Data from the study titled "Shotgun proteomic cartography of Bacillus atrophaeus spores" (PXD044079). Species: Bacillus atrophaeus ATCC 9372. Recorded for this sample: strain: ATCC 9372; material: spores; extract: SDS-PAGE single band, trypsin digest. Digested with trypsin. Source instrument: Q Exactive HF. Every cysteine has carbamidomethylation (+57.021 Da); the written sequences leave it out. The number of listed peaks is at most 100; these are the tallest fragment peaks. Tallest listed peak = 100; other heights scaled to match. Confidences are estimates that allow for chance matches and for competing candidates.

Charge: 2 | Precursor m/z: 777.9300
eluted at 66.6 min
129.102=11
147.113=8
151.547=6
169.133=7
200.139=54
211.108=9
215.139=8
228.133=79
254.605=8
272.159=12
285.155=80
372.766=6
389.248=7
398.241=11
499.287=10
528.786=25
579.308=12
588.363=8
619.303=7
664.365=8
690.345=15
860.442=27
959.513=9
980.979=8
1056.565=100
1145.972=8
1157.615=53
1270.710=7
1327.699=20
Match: NLGITPVGIADDNKK
How sure: confident
Runners-up: none close
Modifications: none | Formula: C67H115N19O23 | Error: +2.7 ppm | Intensity explained: 92% | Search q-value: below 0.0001 | Protein's organism: Bacillus atrophaeus | Precursor neutral mass: 1553.845 Da
Identified fragments:
y1-H2O	129.102
y1	147.113
a2	200.139
b2-NH3	211.108
int(IT)	215.139
b2	228.133
int(GIT)	272.159
b3	285.155
y3	389.248
b4	398.241
b5	499.287
y10 2+	528.786
y11 2+	579.308
y5	619.303
y13 2+	664.365
y6	690.345
y8	860.442
y9	959.513
y10	1056.565
y11	1157.615
y12	1270.710
y13	1327.699